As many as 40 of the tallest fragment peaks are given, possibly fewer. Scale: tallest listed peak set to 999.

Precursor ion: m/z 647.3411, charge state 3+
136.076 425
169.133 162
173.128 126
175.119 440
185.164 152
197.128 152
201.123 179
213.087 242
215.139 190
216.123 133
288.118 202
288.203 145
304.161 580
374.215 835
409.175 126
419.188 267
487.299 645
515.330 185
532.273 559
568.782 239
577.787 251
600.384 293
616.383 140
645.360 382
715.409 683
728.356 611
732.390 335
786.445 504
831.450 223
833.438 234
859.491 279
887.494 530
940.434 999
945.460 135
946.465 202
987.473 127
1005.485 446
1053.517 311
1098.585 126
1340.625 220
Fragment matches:
175.12 → y1
374.22 → y4
487.30 → y5
600.38 → y6
715.41 → y7
786.45 → y8
887.49 → y9
728.36 → b6
940.43 → b8
1053.52 → b9
577.79 → b10++
1340.63 → b12
1098.59 → y11-NH3
568.78 → b10-H2O++
197.13 → internal-IT-H2O
213.09 → internal-DP
215.14 → internal-IT
288.12 → internal-TAD
Hits:
- VRLEDDPDITADLIGAAR (prob. 99%)
PTMs: none
Theoretical neutral mass: 1939.0011 Da
Error: +0.2 ppm
Share of listed intensity explained: 57%

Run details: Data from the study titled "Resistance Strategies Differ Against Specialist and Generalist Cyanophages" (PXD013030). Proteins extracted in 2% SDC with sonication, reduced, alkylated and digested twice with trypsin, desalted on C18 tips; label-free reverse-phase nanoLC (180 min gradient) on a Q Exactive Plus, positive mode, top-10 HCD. Experimental condition: organism: Synechococcus; treatment: uninfected. Digestion protease: trypsin. Note that fragmentation was by HCD.